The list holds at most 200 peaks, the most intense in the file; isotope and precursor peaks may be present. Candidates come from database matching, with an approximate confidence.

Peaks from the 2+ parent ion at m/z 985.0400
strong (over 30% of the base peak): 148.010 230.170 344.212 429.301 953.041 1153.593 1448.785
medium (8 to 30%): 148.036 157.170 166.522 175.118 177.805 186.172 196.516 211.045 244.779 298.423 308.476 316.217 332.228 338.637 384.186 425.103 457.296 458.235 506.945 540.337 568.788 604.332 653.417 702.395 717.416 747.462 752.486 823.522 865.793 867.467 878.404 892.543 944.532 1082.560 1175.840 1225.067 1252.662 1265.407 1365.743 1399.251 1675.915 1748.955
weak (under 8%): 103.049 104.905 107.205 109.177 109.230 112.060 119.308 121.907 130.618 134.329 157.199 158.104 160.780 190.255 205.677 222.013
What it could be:
- [TMT6plex]-NIM[Oxidation]LVASQPALQGPER [99%]
Modified residues: a TMT 6/10/11-plex tag on the N-terminus and oxidation on M3; Monoisotopic mass: 1968.0665 Da; Error: -0.6 ppm; Matched intensity: 59%; Backbone bonds with an ion: 9 of 15; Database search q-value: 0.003; Protein: Basement membrane-specific heparan sulfate proteoglycan core protein (Hspg2, Q05793); Location: 1441-1456; Measured neutral mass: 1968.065 Da
Fragment matches:
953.04 → parent-CH4SO(2+)
344.21 → b1
230.17 → tag ion
1448.79 → y14-CH4SO
429.30 → a2
1153.59 → y11
457.30 → b2
1365.74 → y13
653.42 → b4-CH4SO
1252.66 → y12
752.49 → b5-CH4SO
1082.56 → y10
867.47 → y8
604.33 → b3
540.34 → b3-CH4SO
175.12 → y1
316.22 → a1
384.19 → y3-NH3
717.42 → b4
823.52 → b6-CH4SO
458.24 → y4
568.79 → y11-NH3(2+)

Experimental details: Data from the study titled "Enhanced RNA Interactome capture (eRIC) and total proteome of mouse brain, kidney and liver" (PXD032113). Sample from Mus musculus. Digestion enzyme: trypsin. Which instrument? Orbitrap Fusion Lumos.